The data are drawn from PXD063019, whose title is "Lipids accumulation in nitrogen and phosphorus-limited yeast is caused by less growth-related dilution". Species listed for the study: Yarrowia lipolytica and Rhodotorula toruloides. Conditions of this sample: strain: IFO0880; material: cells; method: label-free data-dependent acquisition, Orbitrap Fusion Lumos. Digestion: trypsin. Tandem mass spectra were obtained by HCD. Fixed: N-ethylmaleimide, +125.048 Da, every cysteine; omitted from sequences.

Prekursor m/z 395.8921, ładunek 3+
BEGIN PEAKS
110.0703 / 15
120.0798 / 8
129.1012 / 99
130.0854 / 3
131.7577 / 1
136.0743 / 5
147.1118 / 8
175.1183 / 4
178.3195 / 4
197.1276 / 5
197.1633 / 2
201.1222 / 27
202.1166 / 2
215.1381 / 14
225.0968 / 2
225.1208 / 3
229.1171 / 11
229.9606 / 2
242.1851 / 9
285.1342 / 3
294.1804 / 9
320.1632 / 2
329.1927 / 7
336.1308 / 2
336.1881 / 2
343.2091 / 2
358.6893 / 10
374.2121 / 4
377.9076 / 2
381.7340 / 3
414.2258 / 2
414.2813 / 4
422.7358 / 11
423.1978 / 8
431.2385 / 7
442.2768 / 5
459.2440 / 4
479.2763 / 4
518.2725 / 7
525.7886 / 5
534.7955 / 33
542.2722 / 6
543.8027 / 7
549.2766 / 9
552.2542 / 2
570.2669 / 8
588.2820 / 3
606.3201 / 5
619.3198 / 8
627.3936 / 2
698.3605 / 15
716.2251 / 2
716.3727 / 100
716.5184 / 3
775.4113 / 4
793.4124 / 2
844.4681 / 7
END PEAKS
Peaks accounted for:
* 147.1118 = y1+
* 294.1804 = y2+
* 431.2385 = y3+
* 518.2725 = y4+
* 619.3198 = y5+
* 716.3727 = y6+
* 358.6893 = y6++
* 844.4681 = y7+
* 422.7358 = y7++
* 479.2763 = y8++
* 543.8027 = y9++
* 229.1171 = b2+
* 129.1012 = y1-H2O+
* 130.0854 = y1-NH3+
* 698.3605 = y6-H2O+
* 414.2258 = y7-NH3++
* 534.7955 = y9-H2O++
* 201.1222 = a2+
* 225.0968 = int SH
* 242.1851 = int LK
* 285.1342 = int HF
* 423.1978 = int PTSH
* 570.2669 = int PTSHF
* 110.0703 = imm H
* 120.0798 = imm F
Best candidate: VELKPTSHFK - 0.99
Calculated mass: 1184.6554 Da | Intensity explained: 78% | Bond coverage: 9 of 9 | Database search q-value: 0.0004 | Neutral mass: 1184.654 Da | Residues the ladder does not order: none